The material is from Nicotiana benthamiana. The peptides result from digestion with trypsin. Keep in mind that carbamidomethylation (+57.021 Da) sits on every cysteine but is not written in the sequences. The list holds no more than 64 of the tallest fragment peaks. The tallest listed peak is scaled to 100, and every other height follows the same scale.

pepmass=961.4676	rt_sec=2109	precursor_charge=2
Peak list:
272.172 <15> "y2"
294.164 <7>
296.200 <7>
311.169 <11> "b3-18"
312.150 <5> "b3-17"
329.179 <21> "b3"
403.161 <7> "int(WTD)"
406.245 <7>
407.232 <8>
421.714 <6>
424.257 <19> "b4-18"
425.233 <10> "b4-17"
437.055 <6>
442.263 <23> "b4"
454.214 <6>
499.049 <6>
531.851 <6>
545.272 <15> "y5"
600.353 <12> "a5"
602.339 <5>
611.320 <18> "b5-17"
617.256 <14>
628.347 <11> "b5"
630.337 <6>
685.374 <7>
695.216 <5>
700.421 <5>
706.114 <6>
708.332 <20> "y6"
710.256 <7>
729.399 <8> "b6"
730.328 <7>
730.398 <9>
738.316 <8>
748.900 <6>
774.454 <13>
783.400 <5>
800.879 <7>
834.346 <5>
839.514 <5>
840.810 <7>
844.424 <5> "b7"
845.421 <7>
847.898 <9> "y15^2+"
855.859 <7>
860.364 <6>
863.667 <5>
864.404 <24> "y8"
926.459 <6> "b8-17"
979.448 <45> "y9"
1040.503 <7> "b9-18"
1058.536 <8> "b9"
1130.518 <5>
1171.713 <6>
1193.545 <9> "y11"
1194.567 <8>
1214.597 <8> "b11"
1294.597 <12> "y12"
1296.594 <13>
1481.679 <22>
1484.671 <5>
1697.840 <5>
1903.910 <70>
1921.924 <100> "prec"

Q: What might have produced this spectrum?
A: QVTIWTDVDGVYSADPR (prob. 99%)

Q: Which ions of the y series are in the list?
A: y2, y5, y6, y8, y9, y11, y12 and y15.